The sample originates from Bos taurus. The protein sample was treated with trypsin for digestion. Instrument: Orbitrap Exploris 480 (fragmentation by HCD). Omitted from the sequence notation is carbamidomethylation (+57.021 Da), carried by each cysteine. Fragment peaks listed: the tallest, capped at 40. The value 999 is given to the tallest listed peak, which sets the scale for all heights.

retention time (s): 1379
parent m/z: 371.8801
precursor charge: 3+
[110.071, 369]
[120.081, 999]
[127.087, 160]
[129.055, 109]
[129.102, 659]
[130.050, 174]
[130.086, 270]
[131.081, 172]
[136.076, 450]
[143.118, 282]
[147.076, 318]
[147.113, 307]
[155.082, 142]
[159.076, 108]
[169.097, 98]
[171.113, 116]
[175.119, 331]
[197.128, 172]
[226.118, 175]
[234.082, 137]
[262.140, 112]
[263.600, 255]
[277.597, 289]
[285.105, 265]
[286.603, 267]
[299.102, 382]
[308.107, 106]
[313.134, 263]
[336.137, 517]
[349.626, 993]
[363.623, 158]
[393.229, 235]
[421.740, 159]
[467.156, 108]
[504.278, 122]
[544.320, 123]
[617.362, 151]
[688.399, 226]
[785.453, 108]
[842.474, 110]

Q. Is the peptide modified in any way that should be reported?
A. No reportable modification.

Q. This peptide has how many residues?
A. A total of 11 residues.

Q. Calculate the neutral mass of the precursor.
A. Taking the proton mass 1.00728 off the m/z and then multiplying by 3 gives 1112.618 Da.

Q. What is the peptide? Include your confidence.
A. VATGPALDNKK
How sure: 99%

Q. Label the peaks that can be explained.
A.
ion	m/z
y1-H2O	129.102
y1-NH3	130.086
a2	143.118
y1	147.113
b2	171.113
y7++	393.229
y8++	421.740
y4	504.278
y5	617.362
y6	688.399
y7	785.453
y8	842.474

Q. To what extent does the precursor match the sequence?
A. The theoretical value, m/z 371.8803, yields a relative error of -0.5 ppm.

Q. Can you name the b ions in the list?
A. b2.

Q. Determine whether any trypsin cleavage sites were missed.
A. 1; cleavage was missed after K10.

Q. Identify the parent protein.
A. Plexin-B2 (PLXNB2, G3X755), residues 162 to 172.